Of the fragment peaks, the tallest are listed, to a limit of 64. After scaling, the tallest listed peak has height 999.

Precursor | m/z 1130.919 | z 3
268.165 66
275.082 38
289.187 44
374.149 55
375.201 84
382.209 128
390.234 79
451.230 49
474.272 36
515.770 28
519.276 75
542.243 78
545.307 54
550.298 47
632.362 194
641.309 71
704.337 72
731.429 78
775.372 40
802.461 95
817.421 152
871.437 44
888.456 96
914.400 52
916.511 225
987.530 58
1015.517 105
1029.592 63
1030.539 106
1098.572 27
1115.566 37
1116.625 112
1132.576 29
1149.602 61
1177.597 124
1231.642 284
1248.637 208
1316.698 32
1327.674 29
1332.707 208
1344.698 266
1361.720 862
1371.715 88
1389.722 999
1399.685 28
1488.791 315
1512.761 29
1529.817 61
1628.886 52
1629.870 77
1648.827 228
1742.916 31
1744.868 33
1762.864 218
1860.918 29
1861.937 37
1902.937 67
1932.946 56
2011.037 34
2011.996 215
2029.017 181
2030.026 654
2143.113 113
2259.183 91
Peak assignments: 289.19 (y3 +AAK), 390.23 (y4 +T), 519.28 (y5 +E), 632.36 (y6 +L), 731.43 (y7 +V), 916.51 (y9 +NA), 1029.59 (y10 +I), 1116.63 (y11 +S), 1231.64 (y12 +D), 1332.71 (y13 +T), 1389.72 (y14 +G), 1488.79 (y15 +V), 1648.83 (y16 +C(cam)), 1762.86 (y17 +N), 1861.94 (y18 +V), 2030.03 (y20 +PA), 1015.52 (y20^2), 2143.11 (y21 +L), 375.20 (b3 +VFQ), 474.27 (b4 +V), 545.31 (b5 +A), 1030.54 (b9), 515.77 (b9^2), 1177.60 (b10 +F), 1248.64 (b11 +A), 1361.72 (b12 +L), 1529.82 (b14 +PA), 1628.89 (b15 +V), 1742.92 (b16 +N), 1902.94 (b17 +C(cam)), 550.30 (y11-NH3^2), 1371.72 (y14-H2O), 1744.87 (y17-H2O), 2012.00 (y20-H2O), 1098.57 (y22-H2O^2), 1344.70 (b12-NH3), 1149.60 (a10), 268.17 (internal PAV), 275.08 (internal NC(cam)), 374.15 (internal VNC(cam)), 382.21 (internal PAVN), 542.24 (internal PAVNC(cam)), 641.31 (internal PAVNC(cam)V)
Peptide: VFQVAKENNFALPAVNC(cam)VGTDSINAVLETAAK
ID confidence: very high
Modifications: carbamidomethylation on C17
Chemical formula: C149H240N40O48S
Calculated mass: 3389.7289 Da
Bond coverage: 22 of 31
Precursor neutral mass: 3389.735 Da
Residues whose order the peaks leave open: V1-Q3, K6-N9, P13-A14, N24-A25, A30-K32

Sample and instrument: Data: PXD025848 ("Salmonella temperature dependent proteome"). Species sampled: Salmonella enterica subsp. enterica serovar Typhimurium str. 14028S. The study examines how Salmonella Typhimurium adapts its proteome to growth outside the host, combining nutrient-rich (LB) or minimal (PCN) medium with growth temperatures from 8 °C to 37 °C. Whole-cell lysates of wild-type cultures at late-log phase were analysed by label-free quantification, with three biological replicates per condition. Each lower temperature was compared with 37 °C in the same medium. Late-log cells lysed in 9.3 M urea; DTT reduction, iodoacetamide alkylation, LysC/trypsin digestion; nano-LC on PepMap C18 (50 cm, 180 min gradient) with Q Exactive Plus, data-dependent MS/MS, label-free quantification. Experimental condition: strain: 14028s (NCTC 12023); genotype: wild type; material: whole cell lysate; treatment: growth temperature 20 °C; medium: LB medium. enzyme=trypsin.